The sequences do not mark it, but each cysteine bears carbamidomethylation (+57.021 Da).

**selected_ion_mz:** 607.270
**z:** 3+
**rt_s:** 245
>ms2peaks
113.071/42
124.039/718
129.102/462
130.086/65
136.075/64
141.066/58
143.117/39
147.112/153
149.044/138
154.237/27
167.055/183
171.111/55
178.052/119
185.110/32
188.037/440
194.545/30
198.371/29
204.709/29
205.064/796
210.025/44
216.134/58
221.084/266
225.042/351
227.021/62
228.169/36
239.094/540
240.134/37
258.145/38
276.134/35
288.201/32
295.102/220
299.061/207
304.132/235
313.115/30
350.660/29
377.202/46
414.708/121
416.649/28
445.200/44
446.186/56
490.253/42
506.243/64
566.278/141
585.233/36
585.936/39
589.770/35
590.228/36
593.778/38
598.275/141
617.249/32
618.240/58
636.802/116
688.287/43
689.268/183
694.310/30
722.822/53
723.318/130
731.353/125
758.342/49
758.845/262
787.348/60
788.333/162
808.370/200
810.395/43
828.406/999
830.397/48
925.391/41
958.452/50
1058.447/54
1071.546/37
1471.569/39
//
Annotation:
  147.11 y1
  377.20 y3
  506.24 y4
  731.35 y6
  828.41 y7
  414.71 y7²⁺
  1058.45 y9
  593.78 y10²⁺
  723.32 y13²⁺
  758.85 y14²⁺
  808.37 y15²⁺
  205.06 b2
  304.13 b3
  129.10 y1-H2O
  130.09 y1-NH3
  258.15 y2-H2O
  810.40 y7-H2O
  141.07 b2-CH4SO
  240.13 b3-CH4SO
  585.23 b12-NH3²⁺
  276.13 a3
  585.94 precursor-CH4SO³⁺
  446.19 internal DSKN[Deamidated]
Leading candidate: GM[Oxidation]VAGDSKN[Deamidated]DPPQETEK (high)
Mods: oxidation on M2 and deamidation on N9 | Chemical formula: C73H118N20O32S | Monoisotopic mass: 1818.7942 Da | Share of listed intensity explained: 44% | Bonds covered: 10 of 16 | Neutral mass: 1818.788 Da

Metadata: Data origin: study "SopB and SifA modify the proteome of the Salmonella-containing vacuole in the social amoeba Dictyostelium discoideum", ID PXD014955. The study covers Dictyostelium discoideum and Salmonella enterica subsp. enterica serovar Typhimurium str. 14028S. The study asks how the Salmonella Typhimurium effectors SopB and SifA remodel the Salmonella-containing vacuole in the amoeba Dictyostelium discoideum. Fractions enriched in the vacuoles were isolated from amoebae infected with wild-type, sopB or sifA bacteria and analysed by gel-fractionated shotgun proteomics. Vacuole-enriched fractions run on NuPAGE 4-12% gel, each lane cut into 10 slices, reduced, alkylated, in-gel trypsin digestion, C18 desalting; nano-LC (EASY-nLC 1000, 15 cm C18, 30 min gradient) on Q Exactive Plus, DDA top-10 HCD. The sample: fraction: gel slice 6. Digested with trypsin. How were the ions fragmented? By HCD.